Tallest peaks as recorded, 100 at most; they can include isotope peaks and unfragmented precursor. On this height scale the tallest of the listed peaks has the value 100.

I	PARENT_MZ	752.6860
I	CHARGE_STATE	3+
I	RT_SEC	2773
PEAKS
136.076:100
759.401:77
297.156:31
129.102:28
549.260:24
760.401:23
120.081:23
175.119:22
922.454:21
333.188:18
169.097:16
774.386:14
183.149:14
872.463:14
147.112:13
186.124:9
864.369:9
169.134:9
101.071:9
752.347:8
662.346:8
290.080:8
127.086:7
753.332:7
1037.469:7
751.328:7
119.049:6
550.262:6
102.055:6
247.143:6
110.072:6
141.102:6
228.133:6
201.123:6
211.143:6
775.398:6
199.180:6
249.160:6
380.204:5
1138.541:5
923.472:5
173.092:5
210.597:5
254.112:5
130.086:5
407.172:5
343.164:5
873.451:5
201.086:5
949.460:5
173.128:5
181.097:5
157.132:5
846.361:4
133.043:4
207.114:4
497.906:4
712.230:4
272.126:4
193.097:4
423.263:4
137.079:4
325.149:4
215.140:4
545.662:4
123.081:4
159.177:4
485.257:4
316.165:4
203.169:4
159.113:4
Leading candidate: SSPAQPVSGSGYTDYPLSESAR, good, 90%
PTMs: none; Chemical formula: C96H146N26O37; Precursor mass error: +0.9 ppm; Intensity explained: 58%; Species: Phaeodactylum tricornutum; Observed mass: 2255.036 Da
Ions assigned:
- imm Q, 101.071
- imm E, 102.055
- imm Y, 136.076
- imm Y+i, 137.079
- int PA-CO, 141.102
- int PA, 169.097
- int LS-CO, 173.128
- y1, 175.119
- int PL-CO, 183.149
- int LS, 201.123
- int PL, 211.143
- b3-H2O, 254.112
- b3, 272.126
- int PAQ, 297.156
- y3-NH3, 316.165
- b4-H2O, 325.149
- y3, 333.188
- b4, 343.164
- y7(2+), 380.204
- y5, 549.260
- y5+i, 550.262
- y6, 662.346
- y7, 759.401
- y7+i, 760.401
- y8, 922.454
- y10, 1138.541

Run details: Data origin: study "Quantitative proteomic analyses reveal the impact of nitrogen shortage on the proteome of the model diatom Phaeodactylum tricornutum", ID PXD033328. Biological source: Phaeodactylum tricornutum. Proteolysis: trypsin. Spectra were acquired by HCD fragmentation; the instrument was Q Exactive HF.